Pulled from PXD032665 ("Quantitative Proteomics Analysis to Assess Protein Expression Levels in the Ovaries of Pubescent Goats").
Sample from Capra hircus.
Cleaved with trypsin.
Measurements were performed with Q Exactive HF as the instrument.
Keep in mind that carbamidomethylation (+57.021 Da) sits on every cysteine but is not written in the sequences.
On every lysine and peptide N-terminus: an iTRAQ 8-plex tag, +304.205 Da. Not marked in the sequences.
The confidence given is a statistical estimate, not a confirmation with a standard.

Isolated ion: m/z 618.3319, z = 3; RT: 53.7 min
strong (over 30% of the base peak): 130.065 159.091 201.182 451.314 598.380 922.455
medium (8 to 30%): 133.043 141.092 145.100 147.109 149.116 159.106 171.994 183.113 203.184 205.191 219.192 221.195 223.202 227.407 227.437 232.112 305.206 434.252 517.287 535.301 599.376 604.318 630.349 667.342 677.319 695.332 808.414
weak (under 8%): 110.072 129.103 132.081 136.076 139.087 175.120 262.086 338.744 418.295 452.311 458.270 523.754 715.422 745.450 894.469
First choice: ETCLNWFFK
Confidence in the match: high
Alternatives: -
Elemental formula: C73[13C]14H129N19[15N]2O21S; Theoretical neutral mass: 1851.9803 Da; Share of listed intensity explained: 46%; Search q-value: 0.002; Taxon: Capra hircus; Precursor neutral mass: 1851.974 Da; Order not shown by the fragments: none
Identified fragments:
133.04: immonium C(cam)
159.09: immonium W
262.09: internal-TC
434.25: b1
451.31: y1
517.29: b2-H2O
535.30: b2
598.38: y2
667.34: a3
677.32: b3-H2O
695.33: b3
745.45: y3
808.41: b4
922.46: b5